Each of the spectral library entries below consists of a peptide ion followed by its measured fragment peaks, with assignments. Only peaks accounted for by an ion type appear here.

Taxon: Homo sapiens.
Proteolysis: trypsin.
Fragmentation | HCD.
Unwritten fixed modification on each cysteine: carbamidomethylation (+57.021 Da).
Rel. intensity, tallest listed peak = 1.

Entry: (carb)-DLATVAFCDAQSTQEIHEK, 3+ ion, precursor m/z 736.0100
110.0721 | 0.113 "immonium H"
120.0815 | 0.332 "immonium F"
129.1029 | 0.188 "y1-H2O"
133.0435 | 0.089 "immonium C(cam)"
147.1135 | 0.071 "y1"
159.0400 | 0.065 "b1"
171.1129 | 0.050 "int VA"
173.0924 | 0.083 "int AT"
173.1288 | 0.226 "int TV-CO"
201.1243 | 0.255 "int TV"
244.1288 | 0.065 "a2"
258.1438 | 0.042 "y2-H2O"
267.1087 | 0.069 "int HE"
272.1245 | 1.000 "b2"
308.1079 | 0.049 "int FC"
343.1613 | 0.413 "b3"
413.2143 | 0.309 "y3"
423.1327 | 0.060 "int FCD"
426.2008 | 0.438 "b4-H2O"
525.2700 | 0.231 "b5-H2O"
783.3966 | 0.107 "y6"
884.4492 | 0.220 "y7"
971.4892 | 0.396 "y8"
1099.5398 | 0.113 "y9"
1285.6117 | 0.104 "y11"
1445.6342 | 0.113 "y12"
Match confidence: 0.99

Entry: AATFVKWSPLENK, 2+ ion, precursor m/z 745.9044
115.0867 | 0.050 "a2"
120.0807 | 0.194 "immonium F"
129.1021 | 0.604 "y1-H2O"
130.0859 | 0.140 "y1-NH3"
143.0807 | 0.115 "b2"
147.1126 | 0.199 "y1"
159.0912 | 0.048 "immonium W"
183.1487 | 0.037 "int PL-CO"
211.1441 | 0.037 "int PL"
221.1279 | 0.120 "int TF-CO"
226.1179 | 0.386 "b3-H2O"
228.1694 | 0.059 "int VK"
244.1286 | 0.692 "b3"
249.1226 | 0.135 "int TF"
261.1550 | 0.667 "y2"
302.1480 | 0.045 "int ATF-H2O"
320.1617 | 0.034 "int ATF"
340.1861 | 0.060 "int PLE"
363.2020 | 0.158 "a4"
372.1875 | 0.162 "y3-H2O"
373.1859 | 0.529 "b4-H2O"
390.1963 | 0.211 "y3"
391.1958 | 0.331 "b4"
402.2138 | 0.060 "int KWS"
419.2291 | 0.109 "int ATFV"
462.2708 | 0.180 "a5"
472.2549 | 0.224 "b5-H2O"
490.2643 | 0.292 "b5"
501.2714 | 0.050 "y8^2"
583.3068 | 0.055 "y5-NH3"
600.3347 | 0.745 "y5"
615.3349 | 0.039 "y10-H2O^2"
618.3599 | 0.034 "b6"
624.3416 | 0.132 "y10^2"
669.3492 | 0.037 "y6-H2O"
670.3406 | 0.064 "y6-NH3"
674.8661 | 0.374 "y11^2"
687.3645 | 0.586 "y6"
710.3879 | 0.050 "y12^2"
736.8981 | 0.212 "precursor-H2O^2"
737.3918 | 0.275 "precursor-NH3^2"
786.4298 | 0.053 "b7-H2O"
804.4407 | 0.280 "b7"
855.4266 | 0.105 "y7-H2O"
873.4444 | 1.000 "y7"
891.4713 | 0.350 "b8"
988.5244 | 0.039 "b9"
1001.5383 | 0.905 "y8"
1083.5933 | 0.057 "b10-H2O"
1100.6101 | 0.516 "y9"
1230.6573 | 0.246 "b11"
1247.6847 | 0.103 "y10"
1344.6934 | 0.047 "b12"
1348.7334 | 0.042 "y11"
Match confidence: 0.99

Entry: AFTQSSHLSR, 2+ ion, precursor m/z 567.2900
110.0717 | 0.272 "immonium H"
112.0877 | 0.016 "immonium R-NH3"
120.0811 | 0.717 "immonium F"
175.1195 | 0.173 "y1"
191.1181 | 1.000 "a2"
212.1031 | 0.058 "int TQ-H2O"
216.0974 | 0.028 "int QS"
219.1129 | 0.558 "b2"
225.0977 | 0.059 "int SH"
230.1139 | 0.255 "int TQ"
231.1142 | 0.031 "int FT-H2O"
249.1229 | 0.034 "int FT"
251.1495 | 0.028 "int HL"
262.1506 | 0.237 "y2"
302.1525 | 0.098 "b3-H2O"
320.1622 | 0.128 "b3"
375.2357 | 0.126 "y3"
512.2935 | 0.203 "y4"
599.3274 | 0.336 "y5"
686.3583 | 0.970 "y6"
797.3880 | 0.116 "y7-NH3"
814.4189 | 0.523 "y7"
915.4639 | 0.777 "y8"
Match confidence: 0.99

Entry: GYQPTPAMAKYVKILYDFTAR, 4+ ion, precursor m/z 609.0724
120.0813 | 0.024 "immonium F"
136.0759 | 0.417 "immonium Y"
141.1023 | 0.037 "int PA-CO"
169.0973 | 0.074 "int PA"
171.1129 | 0.250 "int PT-CO"
175.1194 | 0.044 "y1"
181.0973 | 0.054 "int PT-H2O"
193.0974 | 1.000 "a2"
199.1080 | 0.243 "int PT"
199.1809 | 0.039 "int IL-CO"
200.1400 | 0.014 "int AK"
221.0922 | 0.315 "b2"
227.1761 | 0.025 "int IL"
246.1568 | 0.025 "y2"
292.1293 | 0.025 "int YQ"
300.1375 | 0.047 "int PAM"
321.1562 | 0.016 "a3"
347.2041 | 0.067 "y3"
349.1506 | 0.106 "b3"
367.2008 | 0.017 "int PTPA"
371.1751 | 0.045 "int PAMA"
477.2462 | 0.021 "y4-NH3"
494.2729 | 0.262 "y4"
499.2728 | 0.042 "int PAMAK"
504.3159 | 0.018 "int YVKI"
518.3326 | 0.017 "int KILY"
563.8186 | 0.023 "y9^2"
613.3483 | 0.014 "y10^2"
629.6795 | 0.189 "y16^3"
662.3360 | 0.030 "int PAMAKY"
663.3559 | 0.032 "y17^3"
694.8853 | 0.032 "y11^2"
695.7148 | 0.064 "y18^3"
696.0453 | 0.114 "y18^3 M+1"
758.9341 | 0.015 "y12^2"
759.4334 | 0.019 "y12^2 M+1"
772.3630 | 0.387 "y6"
794.4503 | 0.035 "y13^2"
859.9728 | 0.023 "y14^2"
860.4687 | 0.043 "y14^2 M+1"
885.4475 | 0.322 "y7"
895.4972 | 0.022 "y15^2"
944.0139 | 0.300 "y16^2"
994.5310 | 0.017 "y17^2"
998.5308 | 0.198 "y8"
1126.6244 | 0.067 "y9"
1225.6942 | 0.031 "y10"
1388.7667 | 0.045 "y11"
Match confidence: 0.99